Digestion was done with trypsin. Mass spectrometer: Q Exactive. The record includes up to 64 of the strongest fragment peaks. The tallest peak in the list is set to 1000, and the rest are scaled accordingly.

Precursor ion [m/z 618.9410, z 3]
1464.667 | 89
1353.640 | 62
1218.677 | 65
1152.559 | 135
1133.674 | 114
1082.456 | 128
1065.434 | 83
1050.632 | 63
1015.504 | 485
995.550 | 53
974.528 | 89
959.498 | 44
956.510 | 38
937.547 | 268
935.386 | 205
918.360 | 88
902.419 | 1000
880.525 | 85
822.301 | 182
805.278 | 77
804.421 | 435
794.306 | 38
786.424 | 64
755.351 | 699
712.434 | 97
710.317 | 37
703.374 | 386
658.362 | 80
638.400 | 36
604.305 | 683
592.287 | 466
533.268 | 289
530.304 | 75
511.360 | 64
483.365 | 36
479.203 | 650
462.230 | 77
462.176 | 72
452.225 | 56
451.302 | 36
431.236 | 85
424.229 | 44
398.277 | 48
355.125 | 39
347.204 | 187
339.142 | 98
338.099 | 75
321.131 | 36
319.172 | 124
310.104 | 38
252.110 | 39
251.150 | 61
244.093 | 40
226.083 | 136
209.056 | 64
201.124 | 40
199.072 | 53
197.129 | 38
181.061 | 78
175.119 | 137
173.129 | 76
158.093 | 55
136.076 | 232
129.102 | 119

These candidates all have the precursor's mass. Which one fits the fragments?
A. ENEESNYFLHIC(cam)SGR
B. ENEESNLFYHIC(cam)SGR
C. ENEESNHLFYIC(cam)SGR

Result: C, ENEESNHLFYIC(cam)SGR.

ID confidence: very high, 99%
Ion assignments: {"imm(Y)": 136.076, "y1-NH3": 158.093, "y1": 175.119, "b2-H2O": 226.083, "b2": 244.093, "internal HL": 251.150, "internal NH": 252.110, "y3": 319.172, "internal SNH-H2O": 321.131, "internal SNH": 339.142, "b3-H2O": 355.125, "internal SNHL": 452.225, "y4-NH3": 462.176, "y4": 479.203, "y5": 592.287, "y6": 755.351, "b7-H2O": 822.301, "y7": 902.419, "b8-H2O": 935.386, "y8": 1015.504, "b9-H2O": 1082.456, "y9": 1152.559, "y11": 1353.640, "y12-H2O": 1464.667}
Likely interfering peptide: KVAVIGSGPAGLTVAADTAR [z=3] - y3 347.204, b4 398.277, y4 462.230, b5 511.360, y5 533.268, y6 604.305, y7 703.374, b8 712.434, y8 804.421, b10 880.525, b11 937.547, y10 974.528, b12 1050.632